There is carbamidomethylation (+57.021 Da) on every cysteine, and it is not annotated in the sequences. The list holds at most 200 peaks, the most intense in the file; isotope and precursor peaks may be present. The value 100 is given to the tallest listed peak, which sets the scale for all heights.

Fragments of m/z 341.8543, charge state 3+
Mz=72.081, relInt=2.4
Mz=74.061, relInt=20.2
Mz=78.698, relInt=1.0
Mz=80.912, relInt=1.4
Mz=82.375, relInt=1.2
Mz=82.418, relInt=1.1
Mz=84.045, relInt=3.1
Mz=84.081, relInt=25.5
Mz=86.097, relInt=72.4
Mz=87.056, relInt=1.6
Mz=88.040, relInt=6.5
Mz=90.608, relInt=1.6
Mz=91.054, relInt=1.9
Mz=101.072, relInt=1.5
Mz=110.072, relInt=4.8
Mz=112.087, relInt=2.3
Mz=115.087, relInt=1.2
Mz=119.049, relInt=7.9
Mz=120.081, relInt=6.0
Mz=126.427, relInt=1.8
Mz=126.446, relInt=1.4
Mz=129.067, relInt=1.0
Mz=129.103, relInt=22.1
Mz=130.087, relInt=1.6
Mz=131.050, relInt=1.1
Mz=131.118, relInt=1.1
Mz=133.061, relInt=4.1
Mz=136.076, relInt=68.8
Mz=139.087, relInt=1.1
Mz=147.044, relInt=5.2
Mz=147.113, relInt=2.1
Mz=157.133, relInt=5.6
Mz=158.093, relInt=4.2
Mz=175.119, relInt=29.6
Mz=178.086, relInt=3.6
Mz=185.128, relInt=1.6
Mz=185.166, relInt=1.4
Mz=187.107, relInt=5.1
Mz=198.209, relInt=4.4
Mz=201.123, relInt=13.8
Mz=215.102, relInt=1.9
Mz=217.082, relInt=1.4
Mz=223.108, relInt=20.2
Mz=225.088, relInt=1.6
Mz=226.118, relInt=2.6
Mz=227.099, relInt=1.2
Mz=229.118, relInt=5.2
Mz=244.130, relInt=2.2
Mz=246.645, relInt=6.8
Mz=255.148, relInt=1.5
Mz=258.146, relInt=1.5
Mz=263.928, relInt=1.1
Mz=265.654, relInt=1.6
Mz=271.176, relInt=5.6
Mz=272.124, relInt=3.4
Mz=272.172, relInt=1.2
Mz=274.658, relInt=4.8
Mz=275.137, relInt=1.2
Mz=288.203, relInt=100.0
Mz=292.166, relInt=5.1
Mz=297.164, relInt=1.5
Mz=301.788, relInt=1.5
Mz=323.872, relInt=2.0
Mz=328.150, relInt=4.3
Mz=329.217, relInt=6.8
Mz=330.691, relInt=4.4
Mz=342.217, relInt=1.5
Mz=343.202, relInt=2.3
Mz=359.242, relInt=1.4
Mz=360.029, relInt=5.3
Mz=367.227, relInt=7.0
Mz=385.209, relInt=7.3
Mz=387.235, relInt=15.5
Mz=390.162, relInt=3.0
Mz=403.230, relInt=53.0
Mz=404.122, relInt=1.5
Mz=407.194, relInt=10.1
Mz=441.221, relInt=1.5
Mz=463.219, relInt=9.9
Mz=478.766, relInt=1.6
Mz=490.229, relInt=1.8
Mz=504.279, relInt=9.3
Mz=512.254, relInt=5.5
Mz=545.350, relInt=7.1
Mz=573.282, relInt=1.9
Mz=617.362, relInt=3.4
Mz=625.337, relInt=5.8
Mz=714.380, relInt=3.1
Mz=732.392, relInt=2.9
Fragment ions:
| m/z | ion |
|---|---|
| 74.061 | immonium T |
| 84.081 | immonium K-NH3 |
| 86.097 | immonium L/I |
| 88.040 | immonium D |
| 112.087 | immonium R-NH3 |
| 136.076 | immonium Y |
| 158.093 | y1-NH3 |
| 175.119 | y1 |
| 201.123 | internal-DL-CO |
| 217.082 | internal-TD |
| 229.118 | internal-DL |
| 244.130 | y4-NH3^2 |
| 271.176 | y2-NH3 |
| 275.137 | b2-NH3 |
| 288.203 | y2 |
| 292.166 | b2 |
| 390.162 | b3-NH3 |
| 403.230 | y3 |
| 407.194 | b3 |
| 504.279 | y4 |
| 617.362 | y5 |
| 714.380 | y6-H2O |
| 732.392 | y6 |
Peptide: YKDLTDLR
P(correct): 99%
PTMs: none | Monoisotopic mass: 1022.5397 Da | Protein: GRIP domain-containing protein (SMACR_06837, A0A8S8ZL06) | Position in protein: 685-692 | Order not shown by the fragments: Y1-K2

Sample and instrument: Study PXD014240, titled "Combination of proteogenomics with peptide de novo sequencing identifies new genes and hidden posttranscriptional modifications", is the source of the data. The sample was prepared from Sordaria macrospora. Sample details: strain: R19027 (wild type); genotype: wild type; genome: PRJNA391581; material: mycelium; time: 7 days; medium: BMM liquid medium; method: trypsin digestion, pH 8. Protease for the digest: trypsin.